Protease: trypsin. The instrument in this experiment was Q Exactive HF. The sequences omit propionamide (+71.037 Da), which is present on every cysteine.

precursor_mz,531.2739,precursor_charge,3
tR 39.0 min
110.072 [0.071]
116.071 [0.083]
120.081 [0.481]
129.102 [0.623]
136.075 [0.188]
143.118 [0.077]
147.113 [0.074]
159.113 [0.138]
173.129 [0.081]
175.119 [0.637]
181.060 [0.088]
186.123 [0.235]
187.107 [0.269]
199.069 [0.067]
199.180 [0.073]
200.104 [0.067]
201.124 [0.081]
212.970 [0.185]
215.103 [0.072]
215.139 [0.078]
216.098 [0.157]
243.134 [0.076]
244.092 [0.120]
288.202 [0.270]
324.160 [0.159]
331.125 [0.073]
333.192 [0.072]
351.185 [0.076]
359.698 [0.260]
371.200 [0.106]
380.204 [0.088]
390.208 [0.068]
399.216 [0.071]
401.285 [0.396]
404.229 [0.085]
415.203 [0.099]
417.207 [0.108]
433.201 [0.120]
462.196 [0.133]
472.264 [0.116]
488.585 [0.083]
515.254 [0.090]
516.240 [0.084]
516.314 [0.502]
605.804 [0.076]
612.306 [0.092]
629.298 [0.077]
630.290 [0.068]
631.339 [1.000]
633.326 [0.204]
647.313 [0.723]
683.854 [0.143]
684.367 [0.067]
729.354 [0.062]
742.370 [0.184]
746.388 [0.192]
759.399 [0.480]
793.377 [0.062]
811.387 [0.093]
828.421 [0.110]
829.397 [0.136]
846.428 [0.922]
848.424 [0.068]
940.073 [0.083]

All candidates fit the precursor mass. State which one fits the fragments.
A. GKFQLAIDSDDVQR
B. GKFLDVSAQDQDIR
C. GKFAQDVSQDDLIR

C, which is GKFAQDVSQDDLIR. Matched b and y ions by option: 3 for A, 4 for B and 15 for C.

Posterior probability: 98%
Annotated peaks:
175.12 y1
288.20 y2
401.29 y3
516.31 y4
631.34 y5
759.40 y6
380.20 y6^2+
846.43 y7
186.12 b2
333.19 b3
404.23 b4
647.31 b6
324.16 b6^2+
746.39 b7
417.21 b8^2+
742.37 y6-NH3
371.20 y6-H2O^2+
828.42 y7-H2O
829.40 y7-NH3
415.20 y7-NH3^2+
515.25 b5-NH3
629.30 b6-H2O
630.29 b6-NH3
729.35 b7-NH3
159.11 VS-CO internal
187.11 VS internal
200.10 AQ internal
215.10 DV internal
216.10 SQ internal
244.09 QD internal
331.13 SQD internal
462.20 FAQD internal
120.08 immonium F